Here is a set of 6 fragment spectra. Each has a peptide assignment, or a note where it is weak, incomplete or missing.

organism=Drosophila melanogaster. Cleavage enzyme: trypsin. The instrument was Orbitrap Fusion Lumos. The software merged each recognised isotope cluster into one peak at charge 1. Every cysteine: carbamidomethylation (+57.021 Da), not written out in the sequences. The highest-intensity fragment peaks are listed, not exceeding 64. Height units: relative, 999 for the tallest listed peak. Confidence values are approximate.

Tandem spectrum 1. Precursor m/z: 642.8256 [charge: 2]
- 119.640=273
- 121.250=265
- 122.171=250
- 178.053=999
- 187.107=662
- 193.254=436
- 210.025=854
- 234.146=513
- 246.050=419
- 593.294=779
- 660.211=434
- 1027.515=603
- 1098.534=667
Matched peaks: 187.107 = b2, 234.146 = y2, 593.294 = y11++, 1027.515 = y9, 1098.534 = y10
Proposed sequence: VSAADEHIIN(+0.98)SK
Match probability: 85%

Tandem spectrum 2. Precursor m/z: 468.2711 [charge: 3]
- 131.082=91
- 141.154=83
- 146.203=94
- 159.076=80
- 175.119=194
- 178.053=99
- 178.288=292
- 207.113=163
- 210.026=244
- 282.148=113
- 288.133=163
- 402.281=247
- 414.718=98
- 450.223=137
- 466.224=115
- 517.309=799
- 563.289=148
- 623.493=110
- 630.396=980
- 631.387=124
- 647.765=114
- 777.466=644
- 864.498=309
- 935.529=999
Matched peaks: nothing assigned
Proposed sequence: unassigned

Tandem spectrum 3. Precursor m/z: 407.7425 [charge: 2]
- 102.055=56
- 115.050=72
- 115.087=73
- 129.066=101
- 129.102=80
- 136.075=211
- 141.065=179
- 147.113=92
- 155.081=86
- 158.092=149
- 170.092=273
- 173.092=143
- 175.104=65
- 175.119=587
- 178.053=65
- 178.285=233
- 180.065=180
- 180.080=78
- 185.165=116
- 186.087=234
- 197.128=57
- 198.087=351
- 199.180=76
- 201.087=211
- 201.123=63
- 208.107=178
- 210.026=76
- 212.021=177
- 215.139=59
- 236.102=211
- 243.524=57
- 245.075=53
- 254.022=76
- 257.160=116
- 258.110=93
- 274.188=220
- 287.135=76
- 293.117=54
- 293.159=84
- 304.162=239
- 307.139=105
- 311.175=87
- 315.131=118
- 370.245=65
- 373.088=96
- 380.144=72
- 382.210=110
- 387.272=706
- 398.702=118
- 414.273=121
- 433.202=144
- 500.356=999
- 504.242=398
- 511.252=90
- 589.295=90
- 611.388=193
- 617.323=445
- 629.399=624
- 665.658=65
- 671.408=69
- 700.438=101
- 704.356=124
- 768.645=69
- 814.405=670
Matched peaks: 102.055 = immonium E, 115.050 = b2, 158.092 = a3, 175.119 = y1, 186.087 = b3, 257.160 = y2-NH3, 258.110 = internal-GAE, 274.188 = y2, 287.135 = a4, 315.131 = b4, 370.245 = y3-NH3, 387.272 = y3, 500.356 = y4, 611.388 = y5-H2O, 629.399 = y5, 700.438 = y6
Proposed sequence: GGAEILVR
Match probability: 99%

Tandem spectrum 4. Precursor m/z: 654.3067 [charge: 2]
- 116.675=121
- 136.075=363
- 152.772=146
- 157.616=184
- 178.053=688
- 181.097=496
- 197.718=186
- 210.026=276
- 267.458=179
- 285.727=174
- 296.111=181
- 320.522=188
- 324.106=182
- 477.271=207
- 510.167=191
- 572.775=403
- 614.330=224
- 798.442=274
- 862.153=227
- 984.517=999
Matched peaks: 136.075 = immonium Y, 296.111 = a2, 324.106 = b2, 477.271 = y5, 510.167 = b4, 572.775 = y11++, 614.330 = y6, 798.442 = y8, 984.517 = y10
Proposed sequence: YCGEIAHGVSSK
Match probability: 90%

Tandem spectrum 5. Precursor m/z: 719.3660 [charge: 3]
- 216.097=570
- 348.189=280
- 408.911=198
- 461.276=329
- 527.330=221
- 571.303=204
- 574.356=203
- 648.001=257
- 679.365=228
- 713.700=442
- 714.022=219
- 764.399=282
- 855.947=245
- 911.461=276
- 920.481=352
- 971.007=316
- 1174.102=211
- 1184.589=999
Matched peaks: 216.097 = b2, 348.189 = y3, 461.276 = y4, 574.356 = y5, 713.700 = parent-NH3+++, 855.947 = y16++, 911.461 = y17-H2O++, 920.481 = y17++, 971.007 = y18++, 1184.589 = y11
Proposed sequence: TNTEAIDKVSAADEHIINSK
Match probability: 90%

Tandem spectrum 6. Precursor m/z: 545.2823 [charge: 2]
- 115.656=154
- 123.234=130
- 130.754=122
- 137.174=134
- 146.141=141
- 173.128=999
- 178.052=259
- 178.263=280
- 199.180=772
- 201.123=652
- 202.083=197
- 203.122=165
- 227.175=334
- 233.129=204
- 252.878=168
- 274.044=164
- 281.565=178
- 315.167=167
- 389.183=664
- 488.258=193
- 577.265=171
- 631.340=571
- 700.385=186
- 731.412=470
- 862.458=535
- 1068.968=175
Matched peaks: nothing assigned
Proposed sequence: unidentified